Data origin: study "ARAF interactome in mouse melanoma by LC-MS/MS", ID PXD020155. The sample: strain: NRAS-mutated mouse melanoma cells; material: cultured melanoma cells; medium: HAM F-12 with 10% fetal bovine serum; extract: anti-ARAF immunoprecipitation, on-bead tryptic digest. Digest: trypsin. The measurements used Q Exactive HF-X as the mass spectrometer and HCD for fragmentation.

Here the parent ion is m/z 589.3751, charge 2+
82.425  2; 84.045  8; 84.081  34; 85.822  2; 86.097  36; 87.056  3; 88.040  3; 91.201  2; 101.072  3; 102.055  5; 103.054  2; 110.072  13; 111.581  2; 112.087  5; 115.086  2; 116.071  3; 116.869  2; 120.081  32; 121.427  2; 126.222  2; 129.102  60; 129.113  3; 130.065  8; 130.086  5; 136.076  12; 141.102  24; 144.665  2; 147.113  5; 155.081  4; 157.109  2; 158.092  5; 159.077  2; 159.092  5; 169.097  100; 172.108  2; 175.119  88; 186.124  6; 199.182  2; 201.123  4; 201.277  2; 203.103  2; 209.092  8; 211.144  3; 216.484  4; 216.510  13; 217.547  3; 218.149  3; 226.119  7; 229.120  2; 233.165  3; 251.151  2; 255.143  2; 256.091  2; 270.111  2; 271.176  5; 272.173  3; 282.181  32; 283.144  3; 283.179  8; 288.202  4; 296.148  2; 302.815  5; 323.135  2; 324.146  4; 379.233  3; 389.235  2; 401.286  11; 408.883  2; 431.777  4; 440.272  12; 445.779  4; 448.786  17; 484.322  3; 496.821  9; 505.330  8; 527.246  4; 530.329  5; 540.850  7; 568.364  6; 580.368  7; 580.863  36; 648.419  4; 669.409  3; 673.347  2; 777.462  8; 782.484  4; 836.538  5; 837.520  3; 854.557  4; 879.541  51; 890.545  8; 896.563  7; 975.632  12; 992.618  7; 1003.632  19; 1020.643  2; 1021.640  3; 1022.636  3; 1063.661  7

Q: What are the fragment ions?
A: 175.119 [y1 +R], 288.202 [y2 +I], 401.286 [y3 +I], 530.329 [y4 +E], 896.563 [y7 +PLR], 448.786 [y7^2+], 505.330 [y8^2+ +L], 540.850 [y9^2+ +A], 169.097 [b2 +PA], 282.181 [b3 +L], 379.233 [b4 +P], 648.419 [b6 +LR], 777.462 [b7 +E], 389.235 [b7^2+], 890.545 [b8 +I], 445.779 [b8^2+], 1003.632 [b9 +I], 157.109 [y1-H2O], 158.092 [y1-NH3], 271.176 [y2-NH3], 669.409 [y5-NH3], 782.484 [y6-NH3], 879.541 [y7-NH3], 440.272 [y7-NH3^2+], 992.618 [y8-NH3], 496.821 [y8-NH3^2+], 1063.661 [y9-NH3], 141.102 [a2], 975.632 [a9], 580.368 [parent-H2O^2+], 580.863 [parent-NH3^2+], 211.144 [internal-LP], 84.045 [E-H2O immonium], 86.097 [L/I immonium], 102.055 [E immonium], 112.087 [R-NH3 immonium], 129.113 [R immonium]

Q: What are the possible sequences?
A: PALPLREIIR 0.99

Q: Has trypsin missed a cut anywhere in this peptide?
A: The number of missed sites is 1: after R6.